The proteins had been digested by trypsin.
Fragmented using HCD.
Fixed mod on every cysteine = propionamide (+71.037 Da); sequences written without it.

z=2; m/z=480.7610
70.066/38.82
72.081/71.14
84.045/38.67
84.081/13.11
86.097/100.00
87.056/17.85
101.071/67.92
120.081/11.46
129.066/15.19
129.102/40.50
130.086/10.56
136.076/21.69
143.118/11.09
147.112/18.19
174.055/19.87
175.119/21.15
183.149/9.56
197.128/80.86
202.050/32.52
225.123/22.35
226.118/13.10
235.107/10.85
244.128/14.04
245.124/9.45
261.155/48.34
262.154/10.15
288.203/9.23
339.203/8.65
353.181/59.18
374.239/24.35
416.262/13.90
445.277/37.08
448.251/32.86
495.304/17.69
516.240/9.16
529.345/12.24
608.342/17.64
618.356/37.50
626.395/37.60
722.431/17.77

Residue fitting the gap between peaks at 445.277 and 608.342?
Observed difference: 163.065. Matching residue: tyrosine (Y). Residue mass: 163.063.

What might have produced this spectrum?
[-17.0265]-QIQYALNK, 0.99

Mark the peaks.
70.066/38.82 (unassigned)
72.081/71.14 (unassigned)
84.045/38.67 (a1)
84.081/13.11 (imm(K-NH3))
86.097/100.00 (imm(L/I))
87.056/17.85 (imm(N))
101.071/67.92 (imm(Q))
120.081/11.46 (unassigned)
129.066/15.19 (unassigned)
129.102/40.50 (y1-H2O)
130.086/10.56 (y1-NH3)
136.076/21.69 (imm(Y))
143.118/11.09 (unassigned)
147.112/18.19 (y1)
174.055/19.87 (unassigned)
175.119/21.15 (unassigned)
183.149/9.56 (unassigned)
197.128/80.86 (a2)
202.050/32.52 (unassigned)
225.123/22.35 (b2)
226.118/13.10 (unassigned)
235.107/10.85 (int. YA)
244.128/14.04 (y2-NH3)
245.124/9.45 (unassigned)
261.155/48.34 (y2)
262.154/10.15 (unassigned)
288.203/9.23 (unassigned)
339.203/8.65 (unassigned)
353.181/59.18 (b3)
374.239/24.35 (y3)
416.262/13.90 (unassigned)
445.277/37.08 (y4)
448.251/32.86 (unassigned)
495.304/17.69 (unassigned)
516.240/9.16 (b4)
529.345/12.24 (unassigned)
608.342/17.64 (y5)
618.356/37.50 (unassigned)
626.395/37.60 (unassigned)
722.431/17.77 (unassigned)

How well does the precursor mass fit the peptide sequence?
The deviation from the calculated m/z of 480.7611 is -0.2 ppm.

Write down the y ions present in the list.
y1, y2, y3, y4 and y5.